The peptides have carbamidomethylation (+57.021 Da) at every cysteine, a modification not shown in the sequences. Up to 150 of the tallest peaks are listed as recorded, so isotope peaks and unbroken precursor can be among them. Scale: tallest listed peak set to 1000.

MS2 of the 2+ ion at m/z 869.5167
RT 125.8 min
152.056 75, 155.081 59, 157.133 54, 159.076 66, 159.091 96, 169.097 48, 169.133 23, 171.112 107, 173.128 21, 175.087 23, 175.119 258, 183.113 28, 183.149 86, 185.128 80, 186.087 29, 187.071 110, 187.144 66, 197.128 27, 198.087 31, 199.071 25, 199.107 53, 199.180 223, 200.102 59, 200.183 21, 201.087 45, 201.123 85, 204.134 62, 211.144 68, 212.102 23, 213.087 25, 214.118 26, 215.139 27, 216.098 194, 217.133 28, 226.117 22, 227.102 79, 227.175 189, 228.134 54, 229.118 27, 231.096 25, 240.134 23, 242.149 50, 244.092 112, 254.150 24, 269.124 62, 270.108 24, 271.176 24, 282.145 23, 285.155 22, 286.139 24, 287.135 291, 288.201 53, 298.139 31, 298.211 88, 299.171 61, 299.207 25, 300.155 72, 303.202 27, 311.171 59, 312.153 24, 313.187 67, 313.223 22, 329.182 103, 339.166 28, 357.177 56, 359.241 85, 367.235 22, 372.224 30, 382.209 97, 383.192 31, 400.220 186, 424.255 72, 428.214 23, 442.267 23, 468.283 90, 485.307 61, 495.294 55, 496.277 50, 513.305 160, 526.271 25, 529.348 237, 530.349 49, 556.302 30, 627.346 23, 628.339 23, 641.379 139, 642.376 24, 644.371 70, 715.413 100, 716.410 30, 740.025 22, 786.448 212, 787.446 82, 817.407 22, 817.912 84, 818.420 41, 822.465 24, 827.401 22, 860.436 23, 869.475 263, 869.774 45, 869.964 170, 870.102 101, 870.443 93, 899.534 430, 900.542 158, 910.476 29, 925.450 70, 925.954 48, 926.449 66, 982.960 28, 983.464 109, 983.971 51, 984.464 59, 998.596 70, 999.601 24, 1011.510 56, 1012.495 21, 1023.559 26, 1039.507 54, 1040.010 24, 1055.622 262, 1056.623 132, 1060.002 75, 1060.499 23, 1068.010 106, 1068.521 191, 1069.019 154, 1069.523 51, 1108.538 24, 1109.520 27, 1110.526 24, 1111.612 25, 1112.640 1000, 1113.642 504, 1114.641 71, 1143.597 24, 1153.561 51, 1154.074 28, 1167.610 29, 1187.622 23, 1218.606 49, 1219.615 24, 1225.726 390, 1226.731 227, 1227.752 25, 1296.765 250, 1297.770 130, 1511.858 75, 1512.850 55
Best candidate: LLSQALGGVLAADAVALR
Posterior probability: 99%
Next best: none
PTMs: none
Monoisotopic mass: 1737.0149 Da
Error: +2.3 ppm
Matched intensity: 63%
Cleavages seen: 14 of 17
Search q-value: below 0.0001
Order not fixed by the main ion series: S3-Q4, A14-V15
Labelled peaks: y1 at 175.119; y2 at 288.201; y3 at 359.241; y5 at 529.348; y6 at 644.371; y7 at 715.413; y8 at 786.448; y9 at 899.534; y10 at 998.596; y11 at 1055.622; y12 at 1112.640; y13 at 1225.726; y14 at 1296.765; y16 at 1511.858; b2 at 227.175; b4 at 442.267; b5 at 513.305; y2-NH3 at 271.176; y6-NH3 at 627.346; b4-H2O at 424.255; b5-H2O at 495.294; b5-NH3 at 496.277; b9-NH3 at 822.465; a2 at 199.180; a5 at 485.307; int AL-CO at 157.133; int AD-CO at 159.076; int LG at 171.112; int LS-CO at 173.128; int LS-H2O at 183.113; int AL at 185.128; int AD at 187.071; int SQ-H2O at 198.087; int QA at 200.102; int LS at 201.123; int GGV at 214.118; int SQ at 216.098; int LGG at 228.134; int ALG at 242.149; int SQA-H2O at 269.124; int DAV at 286.139; int SQA at 287.135; int ALGG at 299.171; int LSQ-H2O at 311.171; int QAL at 313.187; int LSQ at 329.182; int ADAV at 357.177; int LSQA at 400.220; a2 isotope at 200.183; y5 isotope at 530.349; y7 isotope at 716.410; y8 isotope at 787.446; y9 isotope at 900.542; y10 isotope at 999.601; y11 isotope at 1056.623; y12 isotope at 1113.642; y12 2nd isotope at 1114.641; y13 isotope at 1226.731; y14 isotope at 1297.770; y16 isotope at 1512.850

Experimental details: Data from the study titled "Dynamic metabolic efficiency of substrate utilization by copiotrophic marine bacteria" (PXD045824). Species listed for the study: Alteromonas macleodii and Ruegeria pomeroyi DSS-3. Recorded for this sample: strain: DSS-3; material: cells; medium: glucose + acetate. Protease: trypsin. These spectra were measured on Orbitrap Fusion.